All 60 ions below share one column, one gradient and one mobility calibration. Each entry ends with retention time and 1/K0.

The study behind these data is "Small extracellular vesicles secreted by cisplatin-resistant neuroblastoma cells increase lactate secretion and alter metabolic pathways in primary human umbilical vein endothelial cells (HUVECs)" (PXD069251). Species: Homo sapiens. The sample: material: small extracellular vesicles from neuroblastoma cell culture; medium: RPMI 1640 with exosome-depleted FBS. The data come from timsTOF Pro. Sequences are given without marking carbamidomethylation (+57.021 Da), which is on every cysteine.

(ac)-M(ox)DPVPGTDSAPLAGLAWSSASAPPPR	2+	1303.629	50.1	1.329
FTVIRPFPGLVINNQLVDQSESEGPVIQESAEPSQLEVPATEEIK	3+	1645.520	52.7	1.255
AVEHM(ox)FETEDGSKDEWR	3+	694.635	17.3	0.925
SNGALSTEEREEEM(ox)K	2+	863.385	10.7	1.088
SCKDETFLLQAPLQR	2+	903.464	33.4	1.121
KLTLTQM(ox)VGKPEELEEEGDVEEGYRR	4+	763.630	26.5	0.988
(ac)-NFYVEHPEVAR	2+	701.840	26.7	0.981
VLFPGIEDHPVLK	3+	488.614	36.2	0.823
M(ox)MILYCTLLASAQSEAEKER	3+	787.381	43.9	1.054
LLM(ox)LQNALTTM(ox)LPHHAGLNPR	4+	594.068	35.3	0.911
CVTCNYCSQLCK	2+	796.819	18.4	1.016
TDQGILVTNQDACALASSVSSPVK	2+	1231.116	40.3	1.306
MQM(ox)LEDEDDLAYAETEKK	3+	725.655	25.8	0.968
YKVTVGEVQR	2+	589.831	15.0	0.906
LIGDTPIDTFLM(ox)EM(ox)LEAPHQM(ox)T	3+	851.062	53.4	0.998
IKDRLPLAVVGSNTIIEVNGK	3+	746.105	36.2	0.919
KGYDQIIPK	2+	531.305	18.4	0.878
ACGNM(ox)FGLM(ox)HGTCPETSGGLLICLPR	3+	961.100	40.6	1.010
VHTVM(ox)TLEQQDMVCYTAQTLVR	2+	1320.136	37.1	1.336
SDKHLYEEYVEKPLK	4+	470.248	20.4	0.794
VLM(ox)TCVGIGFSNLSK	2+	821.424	37.1	1.077
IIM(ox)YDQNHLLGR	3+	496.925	25.2	0.807
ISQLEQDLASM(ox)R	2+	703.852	25.2	0.980
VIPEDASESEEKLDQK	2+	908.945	18.2	1.188
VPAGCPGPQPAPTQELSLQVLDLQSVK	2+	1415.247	48.0	1.362
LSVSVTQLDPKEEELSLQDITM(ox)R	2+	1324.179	43.7	1.355
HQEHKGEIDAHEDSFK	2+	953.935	9.5	1.118
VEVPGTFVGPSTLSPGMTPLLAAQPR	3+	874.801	51.0	1.123
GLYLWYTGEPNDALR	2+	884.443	45.0	1.093
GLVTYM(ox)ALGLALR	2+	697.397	44.9	0.992
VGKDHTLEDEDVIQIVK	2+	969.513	29.1	1.145
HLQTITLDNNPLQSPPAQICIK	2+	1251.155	39.7	1.315
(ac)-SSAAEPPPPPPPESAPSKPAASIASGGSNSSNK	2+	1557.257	24.1	1.387
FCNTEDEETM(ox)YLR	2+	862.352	25.2	1.067
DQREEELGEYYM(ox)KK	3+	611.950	16.8	0.880
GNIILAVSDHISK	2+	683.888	32.0	1.007
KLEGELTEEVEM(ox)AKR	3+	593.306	21.2	0.869
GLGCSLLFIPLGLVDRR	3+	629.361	56.0	0.907
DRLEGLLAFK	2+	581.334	36.5	0.903
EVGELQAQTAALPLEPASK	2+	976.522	35.8	1.158
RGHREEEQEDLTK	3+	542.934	8.9	0.792
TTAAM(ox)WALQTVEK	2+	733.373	34.8	0.987
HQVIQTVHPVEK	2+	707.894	11.0	1.016
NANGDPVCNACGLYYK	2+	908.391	25.8	1.093
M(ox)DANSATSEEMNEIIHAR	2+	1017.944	29.7	1.176
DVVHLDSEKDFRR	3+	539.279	17.1	0.815
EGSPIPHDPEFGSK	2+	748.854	21.3	0.995
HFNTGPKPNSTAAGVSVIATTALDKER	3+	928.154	28.0	1.175
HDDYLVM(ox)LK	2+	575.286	23.6	0.930
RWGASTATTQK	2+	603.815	9.6	0.908
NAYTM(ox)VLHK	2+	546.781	14.3	0.871
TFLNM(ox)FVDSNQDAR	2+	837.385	36.6	1.049
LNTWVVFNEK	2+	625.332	37.2	0.920
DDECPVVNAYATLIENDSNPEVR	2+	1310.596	49.0	1.309
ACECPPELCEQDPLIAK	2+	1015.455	33.8	1.147
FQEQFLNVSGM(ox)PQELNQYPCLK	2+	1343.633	42.4	1.320
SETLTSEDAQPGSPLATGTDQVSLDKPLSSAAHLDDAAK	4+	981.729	37.0	1.033
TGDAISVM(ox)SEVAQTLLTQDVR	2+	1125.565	46.7	1.253
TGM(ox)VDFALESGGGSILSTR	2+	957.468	39.7	1.148
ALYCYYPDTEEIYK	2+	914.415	36.0	1.125